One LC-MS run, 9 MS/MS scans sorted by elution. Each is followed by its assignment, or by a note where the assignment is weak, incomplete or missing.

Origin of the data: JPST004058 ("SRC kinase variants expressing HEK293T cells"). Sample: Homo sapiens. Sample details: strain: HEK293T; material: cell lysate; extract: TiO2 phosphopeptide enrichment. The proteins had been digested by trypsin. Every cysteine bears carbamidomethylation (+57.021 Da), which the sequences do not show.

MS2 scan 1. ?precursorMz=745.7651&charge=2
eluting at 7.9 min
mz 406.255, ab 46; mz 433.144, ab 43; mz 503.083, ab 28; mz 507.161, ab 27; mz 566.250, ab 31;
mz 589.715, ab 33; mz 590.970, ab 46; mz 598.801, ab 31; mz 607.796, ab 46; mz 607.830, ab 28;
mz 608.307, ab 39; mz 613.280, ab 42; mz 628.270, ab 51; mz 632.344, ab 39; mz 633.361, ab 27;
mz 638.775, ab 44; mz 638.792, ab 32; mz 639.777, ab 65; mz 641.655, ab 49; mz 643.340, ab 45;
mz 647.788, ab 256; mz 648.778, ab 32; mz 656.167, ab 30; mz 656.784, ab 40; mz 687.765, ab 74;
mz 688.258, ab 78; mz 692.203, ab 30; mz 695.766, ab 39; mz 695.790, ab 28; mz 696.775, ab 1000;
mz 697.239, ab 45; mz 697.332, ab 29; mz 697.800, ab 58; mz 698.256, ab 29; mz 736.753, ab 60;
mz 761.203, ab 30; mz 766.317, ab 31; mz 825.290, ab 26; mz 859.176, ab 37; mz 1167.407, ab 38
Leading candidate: S(+79.97)RS(+79.97)NSS(+79.97)PEMKK, probability 35%; S(+79.97)RSNS(+79.97)S(+79.97)PEMKK, probability 10%; S(+79.97)RS(+79.97)NS(+79.97)SPEMKK, probability 10%; another sequence or form, probability 45%
Localization is not certain.
Neutral mass: 1489.516 Da
Peaks accounted for, assuming the first: 406.255 [y3], 507.161 [b4-H3PO4], 613.280 [y10-H3PO4 2+], 632.344 [y5], 696.775 [prec-H3PO4 2+], 736.753 [prec-H2O 2+], 761.203 [b6-H3PO4], 859.176 [b6], 1167.407 [y9]

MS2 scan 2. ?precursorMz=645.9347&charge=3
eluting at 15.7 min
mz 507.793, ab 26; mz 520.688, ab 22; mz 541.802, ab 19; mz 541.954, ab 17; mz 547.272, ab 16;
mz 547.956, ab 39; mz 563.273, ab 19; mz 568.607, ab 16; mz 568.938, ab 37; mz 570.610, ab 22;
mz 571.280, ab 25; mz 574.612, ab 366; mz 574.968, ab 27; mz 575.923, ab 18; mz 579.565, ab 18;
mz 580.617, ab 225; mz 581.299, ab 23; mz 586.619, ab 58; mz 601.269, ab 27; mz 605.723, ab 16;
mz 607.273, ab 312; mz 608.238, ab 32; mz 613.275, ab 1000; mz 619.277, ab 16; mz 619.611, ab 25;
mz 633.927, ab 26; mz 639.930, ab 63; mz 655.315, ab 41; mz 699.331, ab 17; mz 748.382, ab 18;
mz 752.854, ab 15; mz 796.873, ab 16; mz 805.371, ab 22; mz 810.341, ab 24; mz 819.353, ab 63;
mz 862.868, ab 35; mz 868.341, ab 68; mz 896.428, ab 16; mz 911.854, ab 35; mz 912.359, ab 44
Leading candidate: LSSLRAS(+79.97)TS(+79.97)KSES(+79.97)SQK, probability 15%; LSSLRAS(+79.97)TS(+79.97)KSESS(+79.97)QK, probability 15%; LSS(+79.97)LRASTS(+79.97)KSES(+79.97)SQK, probability 5%; LSS(+79.97)LRASTS(+79.97)KSESS(+79.97)QK, probability 5%; another sequence or form, probability 60%
Localization is not certain.
Neutral mass: 1934.782 Da
Peaks accounted for, assuming the first: 520.688 [y8 2+], 547.272 [b10-H3PO4 2+], 605.723 [y10-H3PO4 2+], 608.238 [y15 3+], 613.275 [prec-H3PO4 3+], 639.930 [prec-H2O 3+], 655.315 [b12-H3PO4 2+], 819.353 [y14-H3PO4 2+], 862.868 [y15-H3PO4 2+], 868.341 [y14 2+], 896.428 [b8], 911.854 [y15 2+], 912.359 [y15 2+ 13C]

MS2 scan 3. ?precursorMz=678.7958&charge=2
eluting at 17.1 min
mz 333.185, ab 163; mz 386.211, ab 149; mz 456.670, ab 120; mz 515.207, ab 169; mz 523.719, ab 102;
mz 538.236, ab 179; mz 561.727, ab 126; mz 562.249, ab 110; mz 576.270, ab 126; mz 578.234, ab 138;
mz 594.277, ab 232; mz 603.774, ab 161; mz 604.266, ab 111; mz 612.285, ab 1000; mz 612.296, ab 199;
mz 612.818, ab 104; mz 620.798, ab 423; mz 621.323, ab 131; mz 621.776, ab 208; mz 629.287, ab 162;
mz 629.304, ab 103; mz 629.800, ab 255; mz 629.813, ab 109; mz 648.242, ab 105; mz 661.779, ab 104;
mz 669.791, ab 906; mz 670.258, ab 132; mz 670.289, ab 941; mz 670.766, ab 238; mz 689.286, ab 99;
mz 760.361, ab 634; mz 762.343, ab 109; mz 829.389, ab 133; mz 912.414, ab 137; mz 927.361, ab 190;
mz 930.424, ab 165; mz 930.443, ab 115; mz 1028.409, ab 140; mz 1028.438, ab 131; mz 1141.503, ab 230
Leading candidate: QSLTS(+79.97)PDSQSAR, probability 90%
Modifications: phosphorylation on S5; Elemental formula: C50H86N17O25P; Calculated monoisotopic mass: 1355.5718 Da; Mass error: +3.8 ppm; Source protein: Probable E3 ubiquitin-protein ligase HERC1 (HERC1, Q15751); Neutral mass: 1355.577 Da
Peaks accounted for: 562.249 [y10-H2O 2+], 669.791 [prec-H2O 2+], 670.289 [prec-NH3 2+], 760.361 [y7], 829.389 [y8-H3PO4], 927.361 [y8], 930.424 [y9-H3PO4], 1028.409 [y9], 1141.503 [y10]

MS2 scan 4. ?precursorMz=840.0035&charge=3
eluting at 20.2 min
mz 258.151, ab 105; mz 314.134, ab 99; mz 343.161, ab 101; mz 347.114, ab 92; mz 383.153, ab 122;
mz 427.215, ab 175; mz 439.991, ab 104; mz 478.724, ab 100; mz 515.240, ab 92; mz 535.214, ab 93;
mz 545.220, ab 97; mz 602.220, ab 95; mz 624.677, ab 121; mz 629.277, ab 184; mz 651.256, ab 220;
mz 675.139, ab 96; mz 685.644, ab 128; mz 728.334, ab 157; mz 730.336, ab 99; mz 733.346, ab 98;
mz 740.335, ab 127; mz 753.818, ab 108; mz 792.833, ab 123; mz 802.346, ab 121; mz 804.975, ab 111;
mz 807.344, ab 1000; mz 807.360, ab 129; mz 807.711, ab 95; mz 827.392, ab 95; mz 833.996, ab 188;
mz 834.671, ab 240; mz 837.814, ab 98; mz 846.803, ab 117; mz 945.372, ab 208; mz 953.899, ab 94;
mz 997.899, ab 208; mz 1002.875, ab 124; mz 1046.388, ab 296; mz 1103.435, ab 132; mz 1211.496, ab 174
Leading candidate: PSEISDSQGSDS(+79.97)EYEVDSNHQK, probability 40%; PSEISDSQGSDSEY(+79.97)EVDSNHQK, probability 25%; PSEISDSQGS(+79.97)DSEYEVDSNHQK, probability 20%; another sequence or form, probability 15%
Localization is not certain.
Source protein: Protein sidekick-2 (SDK2, Q58EX2); Neutral mass: 2516.989 Da
Peaks accounted for, assuming the first: 314.134 [b3], 427.215 [b4], 478.724 [y8 2+], 629.277 [b6], 728.334 [y6], 807.344 [prec-H3PO4 3+], 827.392 [y7], 833.996 [prec-H2O 3+], 837.814 [y14 2+], 945.372 [y16 2+], 1002.875 [y17 2+], 1046.388 [y18 2+], 1103.435 [b11]

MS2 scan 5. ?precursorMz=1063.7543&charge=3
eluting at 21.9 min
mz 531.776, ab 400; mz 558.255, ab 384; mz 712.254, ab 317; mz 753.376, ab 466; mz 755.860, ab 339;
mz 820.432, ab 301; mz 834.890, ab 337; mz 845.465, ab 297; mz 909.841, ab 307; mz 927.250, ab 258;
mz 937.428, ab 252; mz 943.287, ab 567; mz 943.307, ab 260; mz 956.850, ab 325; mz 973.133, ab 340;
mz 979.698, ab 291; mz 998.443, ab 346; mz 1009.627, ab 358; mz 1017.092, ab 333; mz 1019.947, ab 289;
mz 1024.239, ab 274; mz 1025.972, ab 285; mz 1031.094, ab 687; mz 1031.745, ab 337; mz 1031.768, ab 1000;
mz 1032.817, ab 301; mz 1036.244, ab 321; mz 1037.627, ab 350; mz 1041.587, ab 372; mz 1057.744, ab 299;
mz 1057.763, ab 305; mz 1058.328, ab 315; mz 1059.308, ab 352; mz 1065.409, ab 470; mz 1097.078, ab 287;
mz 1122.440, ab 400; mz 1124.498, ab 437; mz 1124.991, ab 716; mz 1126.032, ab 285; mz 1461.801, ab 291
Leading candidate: none found
Neutral mass: 3188.241 Da

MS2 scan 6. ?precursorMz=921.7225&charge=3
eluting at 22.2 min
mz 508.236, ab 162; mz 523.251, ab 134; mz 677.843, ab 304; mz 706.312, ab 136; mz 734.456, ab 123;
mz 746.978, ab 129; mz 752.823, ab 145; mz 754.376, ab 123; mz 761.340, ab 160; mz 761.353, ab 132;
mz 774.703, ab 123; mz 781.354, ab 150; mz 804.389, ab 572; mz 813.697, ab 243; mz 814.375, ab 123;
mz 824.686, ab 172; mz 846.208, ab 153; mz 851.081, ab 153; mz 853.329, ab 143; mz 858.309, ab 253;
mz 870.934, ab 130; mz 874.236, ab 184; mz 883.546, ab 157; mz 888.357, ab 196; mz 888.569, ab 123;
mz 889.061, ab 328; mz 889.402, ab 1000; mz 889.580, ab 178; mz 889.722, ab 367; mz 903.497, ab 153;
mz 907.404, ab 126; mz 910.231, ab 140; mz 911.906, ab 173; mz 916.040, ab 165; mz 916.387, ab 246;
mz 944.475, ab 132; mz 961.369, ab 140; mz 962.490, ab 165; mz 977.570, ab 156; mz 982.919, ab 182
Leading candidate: unidentified
Neutral mass: 2762.146 Da

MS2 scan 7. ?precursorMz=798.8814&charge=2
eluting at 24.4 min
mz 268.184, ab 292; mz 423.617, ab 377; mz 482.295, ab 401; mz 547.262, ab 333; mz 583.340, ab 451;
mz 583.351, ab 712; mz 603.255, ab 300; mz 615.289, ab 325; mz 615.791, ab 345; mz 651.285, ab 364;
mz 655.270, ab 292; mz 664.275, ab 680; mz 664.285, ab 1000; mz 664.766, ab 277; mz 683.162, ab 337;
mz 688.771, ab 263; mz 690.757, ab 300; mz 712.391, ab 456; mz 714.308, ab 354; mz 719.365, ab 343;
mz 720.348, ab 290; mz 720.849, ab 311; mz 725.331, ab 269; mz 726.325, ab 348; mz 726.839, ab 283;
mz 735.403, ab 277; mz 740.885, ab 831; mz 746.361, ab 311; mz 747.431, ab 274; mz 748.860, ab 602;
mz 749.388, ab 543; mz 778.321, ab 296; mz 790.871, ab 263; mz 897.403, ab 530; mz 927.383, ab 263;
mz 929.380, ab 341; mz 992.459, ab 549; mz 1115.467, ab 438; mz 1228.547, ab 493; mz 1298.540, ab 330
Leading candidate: PAVTLTST(+79.97)PTQGESK, probability 60%; PAVTLTS(+79.97)TPTQGESK, probability 5%; another sequence or form, probability 35%
Localization is not certain.
Neutral mass: 1595.748 Da
Peaks accounted for, assuming the first: 482.295 [b5], 583.340 [b6], 746.361 [y7], 927.383 [y8], 1115.467 [y10], 1228.547 [y11]

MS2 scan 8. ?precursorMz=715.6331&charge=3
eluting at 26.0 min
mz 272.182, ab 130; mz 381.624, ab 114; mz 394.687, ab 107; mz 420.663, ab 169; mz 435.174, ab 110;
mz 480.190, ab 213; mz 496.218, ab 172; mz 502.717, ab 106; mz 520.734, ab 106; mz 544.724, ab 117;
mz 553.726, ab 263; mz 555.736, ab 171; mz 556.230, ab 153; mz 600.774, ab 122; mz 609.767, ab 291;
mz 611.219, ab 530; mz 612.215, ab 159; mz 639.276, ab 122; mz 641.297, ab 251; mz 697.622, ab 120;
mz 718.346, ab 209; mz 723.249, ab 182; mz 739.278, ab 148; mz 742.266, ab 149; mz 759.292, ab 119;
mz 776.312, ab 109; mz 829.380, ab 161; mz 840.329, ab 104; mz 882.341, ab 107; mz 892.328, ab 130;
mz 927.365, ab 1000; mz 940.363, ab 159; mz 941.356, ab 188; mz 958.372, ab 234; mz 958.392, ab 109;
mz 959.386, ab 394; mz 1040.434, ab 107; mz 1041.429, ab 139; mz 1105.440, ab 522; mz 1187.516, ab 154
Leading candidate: QPEDDSSQAFISTQN(+0.98)GS(+79.97)PR, probability 30%; another sequence or form, probability 70%
Neutral mass: 2143.877 Da
Peaks accounted for: 420.663 [y7 2+], 520.734 [y9 2+], 611.219 [y5], 641.297 [y6-H3PO4], 739.278 [y6], 742.266 [b7-NH3], 759.292 [b7], 829.380 [y8-H3PO4], 840.329 [y7], 927.365 [y8], 940.363 [b9-H2O], 941.356 [b9-NH3], 958.372 [b9], 1040.434 [y9], 1041.429 [y9 13C], 1105.440 [b10], 1187.516 [y10]

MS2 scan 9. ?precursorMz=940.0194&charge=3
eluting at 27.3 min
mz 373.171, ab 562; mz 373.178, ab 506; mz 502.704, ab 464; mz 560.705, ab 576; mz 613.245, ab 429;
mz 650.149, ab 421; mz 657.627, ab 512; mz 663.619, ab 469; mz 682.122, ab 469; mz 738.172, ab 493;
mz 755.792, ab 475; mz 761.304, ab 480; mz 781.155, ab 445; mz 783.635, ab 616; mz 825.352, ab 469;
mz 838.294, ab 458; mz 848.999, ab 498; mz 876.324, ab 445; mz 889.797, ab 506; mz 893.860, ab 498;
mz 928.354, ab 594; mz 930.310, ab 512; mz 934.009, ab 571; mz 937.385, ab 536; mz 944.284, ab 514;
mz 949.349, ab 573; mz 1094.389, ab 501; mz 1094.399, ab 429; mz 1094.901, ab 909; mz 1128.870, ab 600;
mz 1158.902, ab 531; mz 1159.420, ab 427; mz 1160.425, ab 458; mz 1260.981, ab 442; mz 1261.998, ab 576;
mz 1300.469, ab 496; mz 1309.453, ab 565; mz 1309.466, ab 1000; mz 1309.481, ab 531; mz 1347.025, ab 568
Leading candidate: SIGDEEEY(+79.97)DTDEIDSSSMSDDDRK, probability 25%; SIGDEEEYDTDEIDSSSMS(+79.97)DDDRK, probability 10%; SIGDEEEYDTDEIDSSS(+79.97)MSDDDRK, probability 10%; SIGDEEEYDTDEIDS(+79.97)SSMSDDDRK, probability 5%; another sequence or form, probability 50%
Localization is not certain.
Neutral mass: 2817.036 Da
Peaks accounted for, assuming the first: 373.171 [b4], 613.245 [b6-H2O], 934.009 [prec-H2O 3+], 1094.399 [y18 2+], 1094.901 [y18 2+ 13C], 1158.902 [y19 2+], 1300.469 [y22-H2O 2+], 1309.466 [y22 2+]